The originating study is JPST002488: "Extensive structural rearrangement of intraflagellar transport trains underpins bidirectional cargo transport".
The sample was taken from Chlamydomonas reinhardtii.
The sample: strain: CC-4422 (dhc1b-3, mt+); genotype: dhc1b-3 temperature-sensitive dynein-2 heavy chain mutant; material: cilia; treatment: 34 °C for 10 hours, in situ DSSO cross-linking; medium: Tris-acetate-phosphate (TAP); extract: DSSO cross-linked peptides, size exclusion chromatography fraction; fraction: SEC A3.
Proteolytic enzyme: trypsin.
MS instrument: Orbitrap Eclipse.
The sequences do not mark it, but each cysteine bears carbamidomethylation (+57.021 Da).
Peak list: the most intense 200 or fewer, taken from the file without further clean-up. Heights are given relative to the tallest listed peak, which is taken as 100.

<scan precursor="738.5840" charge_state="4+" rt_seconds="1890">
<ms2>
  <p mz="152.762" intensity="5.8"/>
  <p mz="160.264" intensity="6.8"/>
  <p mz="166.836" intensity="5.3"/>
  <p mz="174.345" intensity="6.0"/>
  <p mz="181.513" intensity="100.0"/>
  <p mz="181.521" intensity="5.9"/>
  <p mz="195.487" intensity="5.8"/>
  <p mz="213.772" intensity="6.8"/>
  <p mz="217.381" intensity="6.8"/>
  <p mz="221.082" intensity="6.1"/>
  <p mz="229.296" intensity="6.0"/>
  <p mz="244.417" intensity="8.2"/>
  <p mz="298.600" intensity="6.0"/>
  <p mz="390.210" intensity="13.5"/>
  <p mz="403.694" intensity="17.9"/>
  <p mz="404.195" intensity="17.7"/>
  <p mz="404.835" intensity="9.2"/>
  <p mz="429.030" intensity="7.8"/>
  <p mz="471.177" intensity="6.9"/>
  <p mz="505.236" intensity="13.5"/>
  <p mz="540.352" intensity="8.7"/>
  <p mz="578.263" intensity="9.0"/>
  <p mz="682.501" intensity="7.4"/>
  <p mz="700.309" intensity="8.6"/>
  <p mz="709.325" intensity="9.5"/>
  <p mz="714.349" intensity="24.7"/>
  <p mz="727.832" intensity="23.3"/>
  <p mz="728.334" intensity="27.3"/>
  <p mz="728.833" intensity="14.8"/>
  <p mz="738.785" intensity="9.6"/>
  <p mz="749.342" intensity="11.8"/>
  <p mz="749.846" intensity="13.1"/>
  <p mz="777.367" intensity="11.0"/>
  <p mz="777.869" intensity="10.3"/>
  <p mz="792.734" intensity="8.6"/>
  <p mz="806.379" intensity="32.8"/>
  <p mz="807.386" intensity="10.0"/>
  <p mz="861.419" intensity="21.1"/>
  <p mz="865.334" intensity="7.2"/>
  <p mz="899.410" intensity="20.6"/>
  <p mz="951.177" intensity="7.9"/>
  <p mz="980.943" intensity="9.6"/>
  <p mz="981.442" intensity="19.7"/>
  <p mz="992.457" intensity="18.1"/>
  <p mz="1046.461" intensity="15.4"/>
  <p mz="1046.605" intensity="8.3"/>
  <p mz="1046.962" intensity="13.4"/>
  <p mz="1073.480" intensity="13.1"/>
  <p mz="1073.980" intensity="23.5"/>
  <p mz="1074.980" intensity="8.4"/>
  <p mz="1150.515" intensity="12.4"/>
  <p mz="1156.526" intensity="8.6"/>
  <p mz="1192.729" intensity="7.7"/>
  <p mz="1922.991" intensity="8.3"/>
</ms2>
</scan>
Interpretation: KMEPEVFMYDQVFEKEDPGFDGASR
Estimated confidence: 90%
Chemical formula: C131H191N31O43S2 | Calculated mass: 2950.3153 Da | Precursor mass error: -2.9 ppm | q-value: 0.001 | Source protein: Uncharacterized protein (CHLRE_10g424250v5, A8ICC1) | Position in protein: 151-175 | Measured neutral mass: 2950.307 Da | Order taken from the database: K1-V6, D10-Q11, F13-D17, G22-R25
Peak identities: 390.210 y(4), 403.694 y(8)(2+), 404.195 y(8)(2+) M+1, 505.236 y(5), 578.263 b(9)(2+), 709.325 y(7), 714.349 b(6), 727.832 y(13)(2+), 728.334 y(13)(2+) M+1, 728.833 y(13)(2+) M+2, 749.342 b(12)(2+), 749.846 b(12)(2+) M+1, 777.367 y(14)(2+), 777.869 y(14)(2+) M+1, 806.379 y(8), 807.386 y(8) M+1, 861.419 b(7), 992.457 b(8), 1073.480 b(17)(2+), 1073.980 b(17)(2+) M+1, 1150.515 b(19)(2+)